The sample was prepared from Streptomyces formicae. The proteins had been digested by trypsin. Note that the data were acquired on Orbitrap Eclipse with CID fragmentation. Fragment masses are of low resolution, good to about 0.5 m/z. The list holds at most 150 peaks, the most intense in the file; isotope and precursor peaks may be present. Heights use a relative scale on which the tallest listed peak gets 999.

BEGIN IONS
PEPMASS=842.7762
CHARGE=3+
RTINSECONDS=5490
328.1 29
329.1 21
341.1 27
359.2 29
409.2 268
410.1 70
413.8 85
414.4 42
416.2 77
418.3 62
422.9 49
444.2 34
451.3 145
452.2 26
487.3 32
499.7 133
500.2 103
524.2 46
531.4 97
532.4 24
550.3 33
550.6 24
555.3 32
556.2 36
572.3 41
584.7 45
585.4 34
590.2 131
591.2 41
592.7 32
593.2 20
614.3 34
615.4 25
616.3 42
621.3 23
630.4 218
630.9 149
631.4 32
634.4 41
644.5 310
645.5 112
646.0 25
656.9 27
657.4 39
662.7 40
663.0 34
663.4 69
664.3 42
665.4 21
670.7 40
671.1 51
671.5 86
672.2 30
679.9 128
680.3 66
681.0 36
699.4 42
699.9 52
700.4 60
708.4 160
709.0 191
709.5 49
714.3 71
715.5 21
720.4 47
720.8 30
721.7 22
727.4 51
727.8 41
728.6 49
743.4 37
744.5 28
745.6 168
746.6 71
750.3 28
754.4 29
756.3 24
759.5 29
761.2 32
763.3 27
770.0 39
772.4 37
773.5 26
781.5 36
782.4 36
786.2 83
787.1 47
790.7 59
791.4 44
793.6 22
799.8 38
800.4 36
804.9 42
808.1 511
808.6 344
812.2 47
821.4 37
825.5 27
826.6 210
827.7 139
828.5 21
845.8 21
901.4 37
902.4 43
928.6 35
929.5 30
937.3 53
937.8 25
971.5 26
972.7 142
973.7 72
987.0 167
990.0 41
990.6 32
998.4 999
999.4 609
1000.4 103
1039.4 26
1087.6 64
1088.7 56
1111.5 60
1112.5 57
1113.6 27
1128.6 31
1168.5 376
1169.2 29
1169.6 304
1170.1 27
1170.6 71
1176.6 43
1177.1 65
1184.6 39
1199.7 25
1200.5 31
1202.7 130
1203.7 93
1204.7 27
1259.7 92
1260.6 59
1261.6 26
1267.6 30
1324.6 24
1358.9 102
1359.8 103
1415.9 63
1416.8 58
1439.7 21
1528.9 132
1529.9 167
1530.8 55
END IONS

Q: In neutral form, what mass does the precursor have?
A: 2525.307 Da, where the mass equals 3 times (m/z − 1.00728).

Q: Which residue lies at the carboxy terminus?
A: Arginine (R).

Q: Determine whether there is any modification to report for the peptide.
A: Yes, this peptide has a TMTpro tag on the N-terminus.

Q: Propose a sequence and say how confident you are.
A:
1. [+304.2071]-LLITVQDDGVGLPDDFDPHR, probability 0.99

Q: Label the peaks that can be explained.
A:
m/z 409.2: y3
m/z 524.2: y4
m/z 786.2: y6
m/z 901.4: y7
m/z 451.3: y7 2+
m/z 998.4: y8
m/z 499.7: y8 2+
m/z 1111.5: y9
m/z 1168.5: y10
m/z 1267.6: y11
m/z 1324.6: y12
m/z 1439.7: y13
m/z 720.4: y13 2+
m/z 418.3: b1
m/z 531.4: b2
m/z 644.5: b3
m/z 745.6: b4
m/z 972.7: b6
m/z 1087.6: b7
m/z 1202.7: b8
m/z 1259.7: b9
m/z 630.4: b9 2+
m/z 1358.9: b10
m/z 679.9: b10 2+
m/z 1415.9: b11
m/z 708.4: b11 2+
m/z 1528.9: b12
m/z 826.6: b5-H2O
m/z 410.1: y3 iso1
m/z 532.4: b2 iso1
m/z 645.5: b3 iso1
m/z 746.6: b4 iso1
m/z 787.1: y6 iso1
m/z 827.7: b5-H2O iso1
m/z 973.7: b6 iso1
m/z 999.4: y8 iso1
m/z 1088.7: b7 iso1
m/z 1203.7: b8 iso1
m/z 1260.6: b9 iso1
m/z 1359.8: b10 iso1
m/z 1416.8: b11 iso1